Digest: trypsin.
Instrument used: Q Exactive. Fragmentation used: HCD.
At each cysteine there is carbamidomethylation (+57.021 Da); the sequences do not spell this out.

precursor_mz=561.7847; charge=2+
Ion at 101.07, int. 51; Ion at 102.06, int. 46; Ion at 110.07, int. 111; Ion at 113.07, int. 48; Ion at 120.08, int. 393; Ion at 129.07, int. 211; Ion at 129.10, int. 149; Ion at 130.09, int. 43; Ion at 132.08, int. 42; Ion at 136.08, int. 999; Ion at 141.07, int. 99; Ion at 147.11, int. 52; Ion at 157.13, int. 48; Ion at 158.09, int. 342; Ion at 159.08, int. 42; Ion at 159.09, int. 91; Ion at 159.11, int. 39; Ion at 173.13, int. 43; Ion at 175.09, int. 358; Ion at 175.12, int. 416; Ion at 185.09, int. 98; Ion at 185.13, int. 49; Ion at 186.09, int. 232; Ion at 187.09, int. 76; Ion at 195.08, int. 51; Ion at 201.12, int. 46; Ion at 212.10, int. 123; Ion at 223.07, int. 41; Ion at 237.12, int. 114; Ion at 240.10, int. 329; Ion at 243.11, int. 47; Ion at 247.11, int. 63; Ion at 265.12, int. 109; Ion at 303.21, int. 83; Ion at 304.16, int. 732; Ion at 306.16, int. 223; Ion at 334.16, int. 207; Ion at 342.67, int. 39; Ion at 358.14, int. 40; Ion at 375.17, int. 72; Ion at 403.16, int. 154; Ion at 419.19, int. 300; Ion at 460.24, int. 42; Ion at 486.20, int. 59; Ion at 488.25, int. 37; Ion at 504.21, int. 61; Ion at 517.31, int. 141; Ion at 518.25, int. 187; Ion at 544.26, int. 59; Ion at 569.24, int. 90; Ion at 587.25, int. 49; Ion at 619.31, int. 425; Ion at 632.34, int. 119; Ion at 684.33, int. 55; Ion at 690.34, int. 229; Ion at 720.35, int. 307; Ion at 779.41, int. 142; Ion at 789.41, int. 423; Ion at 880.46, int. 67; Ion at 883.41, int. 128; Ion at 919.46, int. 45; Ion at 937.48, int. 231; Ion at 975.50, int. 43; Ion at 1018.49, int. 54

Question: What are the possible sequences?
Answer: NAGTFDTQIR
Assignment confidence: almost certain, 99%
Other possibilities: n/a

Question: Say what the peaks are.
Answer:
175.12: y(1)
120.08: F immonium
158.09: a(2)
186.09: b(2)
937.48: y(8)
779.41: y(6)
517.31: y(4)
632.34: y(5)
880.46: y(7)
101.07: Q immonium
243.11: b(3)
919.46: y(8)-H2O
460.24: y(8)-H2O²⁺

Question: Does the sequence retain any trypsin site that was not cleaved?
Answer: No site was missed.

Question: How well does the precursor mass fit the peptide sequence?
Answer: The calculated m/z equals 561.7805; accordingly, the error equals +7.4 ppm.

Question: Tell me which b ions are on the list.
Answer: b2 and b3.